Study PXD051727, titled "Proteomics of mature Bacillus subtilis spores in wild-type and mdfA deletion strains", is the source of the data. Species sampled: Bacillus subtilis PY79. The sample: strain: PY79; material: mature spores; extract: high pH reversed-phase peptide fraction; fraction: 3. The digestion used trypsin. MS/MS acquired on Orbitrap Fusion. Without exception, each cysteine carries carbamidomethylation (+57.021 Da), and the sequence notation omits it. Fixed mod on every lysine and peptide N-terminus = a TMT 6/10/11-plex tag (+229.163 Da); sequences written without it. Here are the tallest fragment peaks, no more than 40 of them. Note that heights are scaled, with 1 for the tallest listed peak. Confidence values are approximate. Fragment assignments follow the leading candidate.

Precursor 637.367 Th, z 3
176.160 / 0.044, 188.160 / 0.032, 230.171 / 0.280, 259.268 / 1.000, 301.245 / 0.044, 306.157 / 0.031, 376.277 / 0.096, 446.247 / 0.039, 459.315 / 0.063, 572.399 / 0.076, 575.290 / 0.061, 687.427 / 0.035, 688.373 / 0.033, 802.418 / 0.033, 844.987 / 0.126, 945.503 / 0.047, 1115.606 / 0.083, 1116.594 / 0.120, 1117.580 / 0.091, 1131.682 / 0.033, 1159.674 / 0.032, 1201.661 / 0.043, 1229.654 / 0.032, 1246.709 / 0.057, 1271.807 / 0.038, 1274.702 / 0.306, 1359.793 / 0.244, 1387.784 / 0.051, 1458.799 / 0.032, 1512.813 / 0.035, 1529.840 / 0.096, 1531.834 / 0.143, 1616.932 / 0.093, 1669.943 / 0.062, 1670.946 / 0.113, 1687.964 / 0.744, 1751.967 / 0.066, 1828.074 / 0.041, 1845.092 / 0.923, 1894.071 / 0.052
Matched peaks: {"y1": 376.277, "b2": 446.247, "b3": 575.290, "b4": 688.373, "b5": 802.418, "b6": 1159.674, "b7": 1274.702, "b8": 1387.784, "y2-CH4SO": 459.315, "y3-CH4SO": 572.399, "y4-CH4SO": 687.427, "y7-CH4SO": 1271.807, "a6": 1131.682, "a7": 1246.709, "a8": 1359.793, "cleaved tag": 230.171}
Assignment: SEELNKDIM[Oxidation]K [highly likely, 90%]
Chemical formula: C74[13C]12H147N16[15N]3O26S | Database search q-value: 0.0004 | From protein: ATP-dependent RNA helicase DbpA (dbpA, P42305) | Location: 396-405 | Species: Bacillus subtilis